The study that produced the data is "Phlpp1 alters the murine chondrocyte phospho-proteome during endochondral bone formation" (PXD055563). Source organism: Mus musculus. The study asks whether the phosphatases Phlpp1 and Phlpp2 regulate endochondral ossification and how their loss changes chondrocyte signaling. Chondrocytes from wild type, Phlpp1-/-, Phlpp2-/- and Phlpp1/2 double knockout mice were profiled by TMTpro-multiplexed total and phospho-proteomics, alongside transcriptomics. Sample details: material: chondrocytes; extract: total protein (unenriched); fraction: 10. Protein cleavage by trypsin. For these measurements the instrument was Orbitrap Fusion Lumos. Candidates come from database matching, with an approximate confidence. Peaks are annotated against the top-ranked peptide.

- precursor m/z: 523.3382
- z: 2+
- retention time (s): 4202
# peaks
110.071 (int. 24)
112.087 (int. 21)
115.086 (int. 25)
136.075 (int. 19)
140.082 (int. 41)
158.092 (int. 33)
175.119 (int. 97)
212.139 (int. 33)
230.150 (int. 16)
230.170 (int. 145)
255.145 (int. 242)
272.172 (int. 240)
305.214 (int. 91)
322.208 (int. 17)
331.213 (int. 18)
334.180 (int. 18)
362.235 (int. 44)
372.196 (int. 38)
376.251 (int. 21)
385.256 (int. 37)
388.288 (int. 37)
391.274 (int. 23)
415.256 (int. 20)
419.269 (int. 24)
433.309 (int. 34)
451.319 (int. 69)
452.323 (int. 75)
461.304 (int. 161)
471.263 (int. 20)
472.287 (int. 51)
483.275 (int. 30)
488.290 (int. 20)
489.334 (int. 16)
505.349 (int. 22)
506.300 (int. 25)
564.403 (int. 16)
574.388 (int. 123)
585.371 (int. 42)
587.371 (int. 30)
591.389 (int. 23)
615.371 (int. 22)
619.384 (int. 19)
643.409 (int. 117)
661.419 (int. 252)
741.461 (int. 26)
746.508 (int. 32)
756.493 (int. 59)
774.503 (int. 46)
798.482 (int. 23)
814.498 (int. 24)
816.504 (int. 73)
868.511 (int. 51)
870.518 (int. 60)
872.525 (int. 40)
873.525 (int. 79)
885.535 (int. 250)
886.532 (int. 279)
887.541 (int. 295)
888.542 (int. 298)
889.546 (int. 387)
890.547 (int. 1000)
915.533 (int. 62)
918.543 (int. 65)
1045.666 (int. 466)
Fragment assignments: y1 (175.119), y2 (272.172), y3 (385.256), y4 (472.287), y5 (585.371), b1 (362.235), b2 (461.304), b3 (574.388), b4 (661.419), b5 (774.503), y1-NH3 (158.092), y2-NH3 (255.145), b4-H2O (643.409), b5-H2O (756.493), a2 (433.309), a5 (746.508), parent (1045.666), immonium R-NH3 (112.087), cleaved tag (305.214)
Best hit: (tmtpro)-GVISIPR (medium, 70%); alternatively (tmtpro)-GVIISPR (very low, 5%); alternatively something else (very low, 25%)
Precursor neutral mass: 1044.662 Da